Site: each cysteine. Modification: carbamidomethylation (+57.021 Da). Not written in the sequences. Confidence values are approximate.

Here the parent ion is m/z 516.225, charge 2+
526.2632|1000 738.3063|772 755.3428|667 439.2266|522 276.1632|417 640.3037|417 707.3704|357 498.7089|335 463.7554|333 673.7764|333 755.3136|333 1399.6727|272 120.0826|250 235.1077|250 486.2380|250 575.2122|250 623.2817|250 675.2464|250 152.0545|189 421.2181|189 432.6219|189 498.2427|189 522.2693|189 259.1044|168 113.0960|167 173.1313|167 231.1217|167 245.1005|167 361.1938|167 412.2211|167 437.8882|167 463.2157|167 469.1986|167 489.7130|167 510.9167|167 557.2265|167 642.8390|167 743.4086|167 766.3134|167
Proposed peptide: EFDNSYTR 0.99
Protein: FKBP-type peptidyl-prolyl cis-trans isomerase FkpA (fkpA, P65765)
Location: 180-187
Precursor neutral mass: 1030.435 Da
Residues the ladder does not order: E1-F2, T7-R8
What each peak is:
- 120.08: imm(F)
- 259.10: b2-H2O
- 276.16: y2
- 421.22: y3-H2O
- 439.23: y3
- 526.26: y4
- 575.21: b5-H2O
- 623.28: y5-NH3
- 640.30: y5
- 738.31: y6-NH3
- 755.34: y6

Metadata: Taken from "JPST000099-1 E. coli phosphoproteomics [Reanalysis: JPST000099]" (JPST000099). The material is from Escherichia coli. Sample details: extract: phosphopeptide enrichment. Protease used: trypsin. Run on TripleTOF 5600.